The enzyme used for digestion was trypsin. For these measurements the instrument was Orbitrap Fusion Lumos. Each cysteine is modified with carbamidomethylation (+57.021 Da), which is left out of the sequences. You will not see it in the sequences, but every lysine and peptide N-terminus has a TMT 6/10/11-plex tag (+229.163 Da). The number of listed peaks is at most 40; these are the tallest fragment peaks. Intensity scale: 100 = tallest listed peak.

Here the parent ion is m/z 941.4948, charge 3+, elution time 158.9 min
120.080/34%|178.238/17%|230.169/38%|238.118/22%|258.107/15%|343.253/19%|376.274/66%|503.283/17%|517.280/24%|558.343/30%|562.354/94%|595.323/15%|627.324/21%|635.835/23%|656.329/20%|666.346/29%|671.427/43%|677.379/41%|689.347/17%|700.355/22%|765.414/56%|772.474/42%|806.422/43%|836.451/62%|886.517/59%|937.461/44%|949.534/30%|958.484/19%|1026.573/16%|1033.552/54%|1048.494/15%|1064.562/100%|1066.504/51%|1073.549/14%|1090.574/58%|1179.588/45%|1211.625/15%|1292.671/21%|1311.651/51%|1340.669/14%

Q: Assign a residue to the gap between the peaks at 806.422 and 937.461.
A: The difference is 131.039, which corresponds to methionine (M), residue mass 131.040.

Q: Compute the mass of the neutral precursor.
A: Applying (m/z − 1.00728) × 3 yields 2821.463 Da.

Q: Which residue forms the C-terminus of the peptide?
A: Lysine, i.e. K.

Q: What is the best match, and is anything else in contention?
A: ISQLTNM(+15.99)GPTELLIEMEDWK
Confidence in the match: near certain, 99%
Alternatives: none in contention

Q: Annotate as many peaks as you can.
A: 376.27 = y1, 562.35 = y2, 677.38 = y3, 806.42 = y4, 937.46 = y5, 1066.50 = y6, 1179.59 = y7, 1292.67 = y8, 343.25 = b1, 558.34 = b3, 671.43 = b4, 772.47 = b5, 886.52 = b6, 1033.55 = b7, 1090.57 = b8, 1048.49 = y6-H2O, 1026.57 = b8-CH4SO, 1073.55 = b8-NH3, 230.17 = intact tag

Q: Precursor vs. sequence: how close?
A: With a calculated m/z of 941.4955, the error comes to -0.8 ppm.

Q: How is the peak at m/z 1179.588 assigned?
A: m/z 1179.588, ion y7, the last 7 residues (IEMEDWK), charge 1+.

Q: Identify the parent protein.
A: Fibrinogen beta chain (FGB, A0ABI7Z0Z5), residues 369 to 388.

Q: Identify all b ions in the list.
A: b1, b3, b4, b5, b6, b7 and b8.